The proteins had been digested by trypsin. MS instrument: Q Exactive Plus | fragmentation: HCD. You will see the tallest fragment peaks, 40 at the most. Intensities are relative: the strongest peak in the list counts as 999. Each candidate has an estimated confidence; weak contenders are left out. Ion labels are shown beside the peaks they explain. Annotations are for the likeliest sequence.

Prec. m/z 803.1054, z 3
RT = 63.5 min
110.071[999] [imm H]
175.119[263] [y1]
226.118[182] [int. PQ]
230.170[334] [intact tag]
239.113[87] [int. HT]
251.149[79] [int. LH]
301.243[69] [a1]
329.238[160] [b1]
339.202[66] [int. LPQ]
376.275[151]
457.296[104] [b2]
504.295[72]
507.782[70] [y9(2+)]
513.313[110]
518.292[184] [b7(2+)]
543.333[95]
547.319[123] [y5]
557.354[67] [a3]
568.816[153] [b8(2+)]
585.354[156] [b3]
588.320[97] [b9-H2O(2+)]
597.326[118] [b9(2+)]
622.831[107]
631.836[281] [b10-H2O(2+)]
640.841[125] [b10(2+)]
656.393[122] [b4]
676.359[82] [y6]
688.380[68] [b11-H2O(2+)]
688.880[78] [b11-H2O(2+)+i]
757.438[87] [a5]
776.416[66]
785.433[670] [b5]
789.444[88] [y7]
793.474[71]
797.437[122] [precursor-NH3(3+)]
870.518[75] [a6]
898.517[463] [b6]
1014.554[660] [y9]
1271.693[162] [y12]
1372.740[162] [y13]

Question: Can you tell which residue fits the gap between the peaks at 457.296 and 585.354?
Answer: Observed difference: 128.058. Matching residue: glutamine (Q). Residue mass: 128.059.

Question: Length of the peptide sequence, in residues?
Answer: Residues: 20.

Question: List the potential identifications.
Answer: (tmt)-VQQAELHTGSLPQIQ(deam)STALR
Confidence in the match: almost certain

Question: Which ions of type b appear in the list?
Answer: b1, b2, b3, b4, b5, b6, b7, b8, b9 and b10.

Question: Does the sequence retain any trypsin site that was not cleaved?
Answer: No site was missed.

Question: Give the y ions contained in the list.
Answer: y1, y5, y6, y7, y9, y12 and y13.

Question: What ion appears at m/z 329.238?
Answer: What appears at m/z 329.238 is b1, namely the first residue (V), charge 1+.